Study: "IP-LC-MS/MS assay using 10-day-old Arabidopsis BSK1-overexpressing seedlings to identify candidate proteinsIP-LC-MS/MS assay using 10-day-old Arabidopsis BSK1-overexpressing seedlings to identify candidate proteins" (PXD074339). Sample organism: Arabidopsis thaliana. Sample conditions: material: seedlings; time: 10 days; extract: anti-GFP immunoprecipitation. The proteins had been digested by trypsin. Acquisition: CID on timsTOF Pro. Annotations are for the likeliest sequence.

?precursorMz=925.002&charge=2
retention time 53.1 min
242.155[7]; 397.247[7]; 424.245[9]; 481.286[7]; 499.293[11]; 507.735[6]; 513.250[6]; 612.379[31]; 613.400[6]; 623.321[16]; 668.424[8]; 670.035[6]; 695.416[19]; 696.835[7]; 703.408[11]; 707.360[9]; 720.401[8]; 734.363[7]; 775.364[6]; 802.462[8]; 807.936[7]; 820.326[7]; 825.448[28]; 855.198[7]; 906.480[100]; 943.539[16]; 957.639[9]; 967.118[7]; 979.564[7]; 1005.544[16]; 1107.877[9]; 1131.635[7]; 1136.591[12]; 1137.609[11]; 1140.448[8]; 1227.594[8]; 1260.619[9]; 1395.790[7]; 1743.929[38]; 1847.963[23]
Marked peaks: 242.155 -> b2; 481.286 -> b5-H2O; 499.293 -> b5; 612.379 -> b6; 623.321 -> y5; 695.416 -> b7-H2O; 906.480 -> y8; 943.539 -> b9; 1005.544 -> y9; 1136.591 -> y10
Best hit: [Carbamidomethyl]-AIISGLTMVPSVGDIYR (prob. 40%)
Precursor neutral mass: 1847.989 Da